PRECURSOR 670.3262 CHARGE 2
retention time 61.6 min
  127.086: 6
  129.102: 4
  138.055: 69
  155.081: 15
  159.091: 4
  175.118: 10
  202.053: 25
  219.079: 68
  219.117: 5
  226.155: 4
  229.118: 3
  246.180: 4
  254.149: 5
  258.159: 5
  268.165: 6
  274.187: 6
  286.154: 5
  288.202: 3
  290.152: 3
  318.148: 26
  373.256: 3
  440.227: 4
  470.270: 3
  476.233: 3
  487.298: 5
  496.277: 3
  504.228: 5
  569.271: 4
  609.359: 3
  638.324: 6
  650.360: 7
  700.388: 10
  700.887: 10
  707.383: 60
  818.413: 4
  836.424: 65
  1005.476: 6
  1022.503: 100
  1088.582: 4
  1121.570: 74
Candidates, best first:
1. AM[Oxidation]VWEGYNVVR: 0.99
Modified residues: oxidation on M2
Elemental formula: C60H90N16O17S
Calculated mass: 1338.6391 Da
Precursor mass error: -0.9 ppm
Bonds covered: 9 of 10
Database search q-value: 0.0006
Source protein: Nucleoside diphosphate kinase, mitochondrial (NME4, O00746)
Position in protein: 108-118
Protein's organism: Homo sapiens
Neutral mass: 1338.638 Da
Labelled peaks:
- b2-CH4SO, 155.081
- imm. W, 159.091
- y1, 175.118
- b2, 219.079
- b3-CH4SO, 254.149
- internal VW-CO, 258.159
- y2, 274.187
- internal VW, 286.154
- a3, 290.152
- b3, 318.148
- y3, 373.256
- b4-CH4SO, 440.227
- y4-NH3, 470.270
- a4, 476.233
- y4, 487.298
- b4, 504.228
- b5-CH4SO, 569.271
- prec-CH4SO(2+), 638.324
- y5, 650.360
- y6, 707.383
- y7-H2O, 818.413
- y7, 836.424
- y8-NH3, 1005.476
- y8, 1022.503
- y9, 1121.570

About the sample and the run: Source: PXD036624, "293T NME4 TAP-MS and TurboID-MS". Origin (species): Homo sapiens. HEK293T cells stably expressing NME4 fused to an SFB triple tag or to TurboID were used. Interacting proteins were identified by tandem affinity purification-MS or by proximity biotinylation-MS, with two runs each. Recorded for this sample: strain: HEK293T; material: cells; treatment: bait: NME4. For digestion, trypsin was used. These are HCD spectra acquired on Q Exactive HF.